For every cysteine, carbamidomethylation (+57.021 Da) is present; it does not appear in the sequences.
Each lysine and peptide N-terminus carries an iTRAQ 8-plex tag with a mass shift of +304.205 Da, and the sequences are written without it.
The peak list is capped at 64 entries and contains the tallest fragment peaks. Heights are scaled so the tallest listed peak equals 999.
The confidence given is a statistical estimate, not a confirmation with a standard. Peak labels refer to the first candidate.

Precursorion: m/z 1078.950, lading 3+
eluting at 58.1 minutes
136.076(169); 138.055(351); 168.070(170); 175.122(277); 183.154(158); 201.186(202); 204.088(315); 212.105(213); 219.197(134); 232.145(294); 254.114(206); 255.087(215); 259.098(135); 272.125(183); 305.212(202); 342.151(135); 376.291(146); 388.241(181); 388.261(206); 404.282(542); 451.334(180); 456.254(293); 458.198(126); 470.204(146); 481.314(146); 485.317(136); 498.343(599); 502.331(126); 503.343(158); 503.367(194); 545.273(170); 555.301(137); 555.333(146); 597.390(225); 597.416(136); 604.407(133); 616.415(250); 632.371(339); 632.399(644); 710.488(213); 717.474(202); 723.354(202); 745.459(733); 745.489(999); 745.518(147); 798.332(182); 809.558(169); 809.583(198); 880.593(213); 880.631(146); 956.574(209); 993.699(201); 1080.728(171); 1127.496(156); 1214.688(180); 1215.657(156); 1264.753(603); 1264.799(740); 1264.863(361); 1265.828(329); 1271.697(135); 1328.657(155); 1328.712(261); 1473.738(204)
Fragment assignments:
175.122  y1+
498.343  y4+
597.416  y5+
710.488  y6+
809.558  y7+
880.593  y8+
993.699  y9+
1080.728  y10+
1264.799  y12+
404.282  b1+
503.343  b2+
632.399  b3+
745.489  b4+
956.574  b6+
1214.688  b8+
1271.697  b9+
1328.712  b10+
481.314  y4-NH3+
376.291  a1+
604.407  a3+
272.125  internal GVD
Sequence: VVELPNEEGGVDSEIVPSSLAVIVPILR
Probability correct: 0.99
Modified residues: only the fixed ones
Formula: C138[13C]7H244N35[15N]O46
Monoisotopic mass: 3233.8066 Da
Matched intensity: 40%
Bonds covered: 17 of 27
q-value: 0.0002

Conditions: Sample species: Arachis hypogaea. The sample: run type: fraction series; material: shell; extract: high-pH reversed-phase peptide fraction; itraq channels: mixed treatment conditions. Digestion protease: trypsin. These spectra were measured on TripleTOF 5600.